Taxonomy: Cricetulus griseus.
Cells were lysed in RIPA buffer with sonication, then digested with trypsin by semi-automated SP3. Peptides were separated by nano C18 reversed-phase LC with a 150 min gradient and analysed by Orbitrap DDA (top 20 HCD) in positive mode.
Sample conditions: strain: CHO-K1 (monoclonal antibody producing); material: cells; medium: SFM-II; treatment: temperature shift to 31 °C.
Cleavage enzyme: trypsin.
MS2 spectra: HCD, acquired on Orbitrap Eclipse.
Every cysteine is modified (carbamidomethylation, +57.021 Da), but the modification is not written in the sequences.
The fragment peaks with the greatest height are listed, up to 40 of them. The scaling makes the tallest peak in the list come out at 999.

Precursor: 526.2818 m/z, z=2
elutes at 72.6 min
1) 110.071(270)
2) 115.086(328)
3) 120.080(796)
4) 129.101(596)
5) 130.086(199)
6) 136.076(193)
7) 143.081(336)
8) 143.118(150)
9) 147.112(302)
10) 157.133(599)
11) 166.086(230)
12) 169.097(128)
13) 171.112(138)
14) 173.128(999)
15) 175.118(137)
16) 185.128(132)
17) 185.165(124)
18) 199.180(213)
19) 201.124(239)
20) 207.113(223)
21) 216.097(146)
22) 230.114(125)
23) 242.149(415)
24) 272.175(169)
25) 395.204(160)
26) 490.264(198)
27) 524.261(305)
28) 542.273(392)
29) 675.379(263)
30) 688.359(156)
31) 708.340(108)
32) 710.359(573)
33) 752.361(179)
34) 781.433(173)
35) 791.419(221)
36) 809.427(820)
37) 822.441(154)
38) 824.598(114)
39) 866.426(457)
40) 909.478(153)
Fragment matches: 115.09 = a2, 120.08 = imm. F, 143.08 = b2, 166.09 = y1, 230.11 = b3, 490.26 = y4, 675.38 = y6, 822.44 = y7, 909.48 = y8
Putative peptide: AASFGKPINF
Assignment confidence: high
Runners-up: none
Modified residues: none
Chemical formula: C50H74N12O13
Mass error: -0.7 ppm
Explained intensity: 22%
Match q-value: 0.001
Neutral mass: 1050.549 Da
Termini: one end was not made by the enzyme